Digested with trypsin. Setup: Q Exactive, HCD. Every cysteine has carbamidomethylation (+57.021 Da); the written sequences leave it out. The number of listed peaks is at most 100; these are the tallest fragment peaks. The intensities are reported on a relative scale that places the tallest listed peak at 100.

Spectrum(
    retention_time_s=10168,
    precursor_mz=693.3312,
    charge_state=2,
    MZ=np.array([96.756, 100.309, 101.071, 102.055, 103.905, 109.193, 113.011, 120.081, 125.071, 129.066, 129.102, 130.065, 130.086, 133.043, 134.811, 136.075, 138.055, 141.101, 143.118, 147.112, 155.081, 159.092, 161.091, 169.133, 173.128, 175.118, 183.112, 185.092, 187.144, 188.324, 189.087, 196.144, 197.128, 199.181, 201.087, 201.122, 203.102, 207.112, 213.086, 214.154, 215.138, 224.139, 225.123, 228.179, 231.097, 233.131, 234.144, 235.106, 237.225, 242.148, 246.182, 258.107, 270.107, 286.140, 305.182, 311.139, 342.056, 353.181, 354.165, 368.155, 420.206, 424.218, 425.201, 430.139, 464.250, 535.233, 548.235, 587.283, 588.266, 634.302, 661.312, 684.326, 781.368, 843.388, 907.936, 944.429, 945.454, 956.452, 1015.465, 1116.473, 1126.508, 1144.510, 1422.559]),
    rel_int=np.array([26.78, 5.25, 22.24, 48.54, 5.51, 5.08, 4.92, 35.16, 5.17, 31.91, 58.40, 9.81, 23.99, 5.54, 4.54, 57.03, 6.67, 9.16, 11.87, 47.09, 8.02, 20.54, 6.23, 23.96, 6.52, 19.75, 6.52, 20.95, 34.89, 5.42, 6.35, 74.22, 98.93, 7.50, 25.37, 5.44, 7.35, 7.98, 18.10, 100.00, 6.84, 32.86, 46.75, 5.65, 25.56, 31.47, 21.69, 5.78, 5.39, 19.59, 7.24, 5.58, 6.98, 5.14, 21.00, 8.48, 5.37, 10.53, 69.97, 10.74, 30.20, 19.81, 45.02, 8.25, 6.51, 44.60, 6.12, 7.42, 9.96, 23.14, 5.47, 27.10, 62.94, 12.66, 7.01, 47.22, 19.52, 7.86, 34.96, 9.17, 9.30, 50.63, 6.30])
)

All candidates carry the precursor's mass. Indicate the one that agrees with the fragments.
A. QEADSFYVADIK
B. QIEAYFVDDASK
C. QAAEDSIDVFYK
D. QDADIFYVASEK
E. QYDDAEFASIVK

Chosen: B (QIEAYFVDDASK). Matched b and y fragment ions: 2 for A, 11 for B, 1 for C, 1 for D and 2 for E.

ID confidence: very strong, 99%
Fragment assignments: y1 at 147.112, y2 at 234.144, y3 at 305.182, y4 at 420.206, y5 at 535.233, y6 at 634.302, y7 at 781.368, y8 at 944.429, y9 at 1015.465, y10 at 1144.510, b2 at 242.148, y1-H2O at 129.102, y1-NH3 at 130.086, y10-H2O at 1126.508, b2-H2O at 224.139, b2-NH3 at 225.123, b3-H2O at 353.181, b3-NH3 at 354.165, b4-H2O at 424.218, b4-NH3 at 425.201, b5-H2O at 587.283, b5-NH3 at 588.266, a1 at 101.071, a2 at 214.154, precursor-H2O(2+) at 684.326, internal EA at 201.087, internal AY-CO at 207.112, internal AY at 235.106, internal YF at 311.139, immonium E at 102.055, immonium F at 120.081, immonium Y at 136.075